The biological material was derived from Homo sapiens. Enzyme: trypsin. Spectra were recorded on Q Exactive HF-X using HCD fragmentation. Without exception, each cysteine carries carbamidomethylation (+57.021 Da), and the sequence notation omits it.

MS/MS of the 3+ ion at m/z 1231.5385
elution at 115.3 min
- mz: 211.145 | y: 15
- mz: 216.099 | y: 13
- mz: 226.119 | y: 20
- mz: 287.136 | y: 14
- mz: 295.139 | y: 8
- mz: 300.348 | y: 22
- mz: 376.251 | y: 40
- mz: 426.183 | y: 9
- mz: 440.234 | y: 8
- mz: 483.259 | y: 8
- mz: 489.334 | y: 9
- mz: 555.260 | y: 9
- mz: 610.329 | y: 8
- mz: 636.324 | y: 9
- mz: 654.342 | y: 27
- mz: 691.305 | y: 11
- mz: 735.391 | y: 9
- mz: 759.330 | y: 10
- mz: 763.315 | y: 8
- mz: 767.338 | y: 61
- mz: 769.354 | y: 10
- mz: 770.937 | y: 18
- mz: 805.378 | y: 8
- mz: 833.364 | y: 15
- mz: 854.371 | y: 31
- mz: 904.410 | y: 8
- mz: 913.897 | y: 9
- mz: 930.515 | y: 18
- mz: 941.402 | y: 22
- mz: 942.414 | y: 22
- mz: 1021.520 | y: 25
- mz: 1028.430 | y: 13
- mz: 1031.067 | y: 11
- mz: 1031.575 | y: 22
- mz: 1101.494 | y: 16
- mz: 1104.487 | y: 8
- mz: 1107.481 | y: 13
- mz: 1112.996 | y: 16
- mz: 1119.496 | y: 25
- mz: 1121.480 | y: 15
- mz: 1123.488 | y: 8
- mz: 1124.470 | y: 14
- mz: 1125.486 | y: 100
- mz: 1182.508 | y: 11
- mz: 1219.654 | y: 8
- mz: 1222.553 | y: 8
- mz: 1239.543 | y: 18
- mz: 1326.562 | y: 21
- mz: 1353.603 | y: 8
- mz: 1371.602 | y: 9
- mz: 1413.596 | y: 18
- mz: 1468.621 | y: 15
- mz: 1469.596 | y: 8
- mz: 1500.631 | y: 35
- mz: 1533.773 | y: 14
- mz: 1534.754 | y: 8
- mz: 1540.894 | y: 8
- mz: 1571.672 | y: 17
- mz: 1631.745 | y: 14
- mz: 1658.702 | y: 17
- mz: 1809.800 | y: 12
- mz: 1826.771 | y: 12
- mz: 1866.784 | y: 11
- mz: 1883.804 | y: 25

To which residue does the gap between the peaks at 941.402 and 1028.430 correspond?
The peaks are 87.028 apart, matching serine (S) with residue mass 87.032.

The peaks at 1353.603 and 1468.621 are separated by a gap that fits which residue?
The distance between the peaks is 115.018, which fits the residue mass of aspartate (D), 115.027.

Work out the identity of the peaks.
- y4, 440.234
- y5, 555.260
- y7, 767.338
- y8, 854.371
- y9, 941.402
- y10, 1028.430
- y11, 1125.486
- y12, 1239.543
- y13, 1326.562
- y14, 1413.596
- y15, 1500.631
- y16, 1571.672
- y17, 1658.702
- y19, 1826.771
- y19^2, 913.897
- y20, 1883.804
- y20^2, 942.414
- y23^2, 1112.996
- b2, 216.099
- b3, 287.136
- b5, 483.259
- b10, 1119.496
- b12, 1353.603
- b13, 1468.621
- b16, 1809.800
- y11-18, 1107.481
- y23-17^2, 1104.487
- b10-98, 1021.520
- b10-18, 1101.494
- internal-PL, 211.145
- internal-GPA, 226.119

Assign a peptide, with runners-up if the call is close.
SQAPVCS[Phospho]PLVFSDPLMGPASASSSNPSSSPDDDSSK[Label:2H(4)]
Confidence in the match: very strong

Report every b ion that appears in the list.
b2, b3, b5, b10, b12, b13 and b16.

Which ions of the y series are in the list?
y4, y5, y7, y8, y9, y10, y11, y12, y13, y14, y15, y16, y17, y19, y20 and y23.

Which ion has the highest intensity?
Assignment for m/z 1125.486: y11, i.e. the last 11 residues (PSSSPDDDSSK), charge 1+.

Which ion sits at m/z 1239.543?
At m/z 1239.543: y12, corresponding to the last 12 residues (NPSSSPDDDSSK), charge 1+.